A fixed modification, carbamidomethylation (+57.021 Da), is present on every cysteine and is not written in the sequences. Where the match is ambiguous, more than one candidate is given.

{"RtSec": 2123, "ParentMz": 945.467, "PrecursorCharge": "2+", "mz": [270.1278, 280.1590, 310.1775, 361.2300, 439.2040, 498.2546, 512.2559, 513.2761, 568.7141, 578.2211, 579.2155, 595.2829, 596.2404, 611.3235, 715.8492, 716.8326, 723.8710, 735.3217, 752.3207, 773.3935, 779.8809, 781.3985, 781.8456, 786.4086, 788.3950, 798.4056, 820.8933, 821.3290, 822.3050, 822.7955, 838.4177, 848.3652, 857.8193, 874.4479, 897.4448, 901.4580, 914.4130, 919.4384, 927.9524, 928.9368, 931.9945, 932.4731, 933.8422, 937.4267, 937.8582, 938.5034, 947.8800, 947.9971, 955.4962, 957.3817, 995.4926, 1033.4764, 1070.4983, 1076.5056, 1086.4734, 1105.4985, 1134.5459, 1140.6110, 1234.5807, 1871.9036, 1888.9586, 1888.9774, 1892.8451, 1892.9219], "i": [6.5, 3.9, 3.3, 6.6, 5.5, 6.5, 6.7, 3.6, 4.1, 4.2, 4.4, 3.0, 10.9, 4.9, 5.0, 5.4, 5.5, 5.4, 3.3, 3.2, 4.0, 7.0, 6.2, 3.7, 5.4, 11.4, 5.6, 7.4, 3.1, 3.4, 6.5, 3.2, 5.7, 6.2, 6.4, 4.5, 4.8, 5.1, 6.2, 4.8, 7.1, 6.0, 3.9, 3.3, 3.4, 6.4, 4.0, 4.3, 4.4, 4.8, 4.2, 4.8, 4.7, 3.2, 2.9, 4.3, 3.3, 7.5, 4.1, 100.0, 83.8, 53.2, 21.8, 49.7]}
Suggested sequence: QSNHEGVLIDWVHEAR [0.90]
Theoretical neutral mass: 1888.9180 Da
Backbone bonds with an ion: 4 of 15
Source protein: 3-dehydroquinate dehydratase (aroQ, B8GWN2)
Residues: 51-66
Taxon: Caulobacter vibrioides
Stretches of unproven order: Q1-E5, G6-V7, L8-W11, H13-R16
Peaks accounted for: y4 512.2559 | b5-H2O 578.2211 | b5-NH3 579.2155 | b5 596.2404 | y5 611.3235 | b7 752.3207 | b10-NH3 1076.5056

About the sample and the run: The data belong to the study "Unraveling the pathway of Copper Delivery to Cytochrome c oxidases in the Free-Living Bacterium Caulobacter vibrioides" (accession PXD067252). Source species: Caulobacter vibrioides NA1000. Washed cell pellets lysed by pressure disruption with 0.01% SDS; FASP with DTT/iodoacetamide and overnight trypsin digestion; nanoElute C18 25 cm nano-LC coupled to timsTOF Pro, DDA-PASEF, Mascot search. Sample details: strain: NA1000; material: whole cells. Peptides were generated by digestion with trypsin. Mass spectrometer: timsTOF Pro.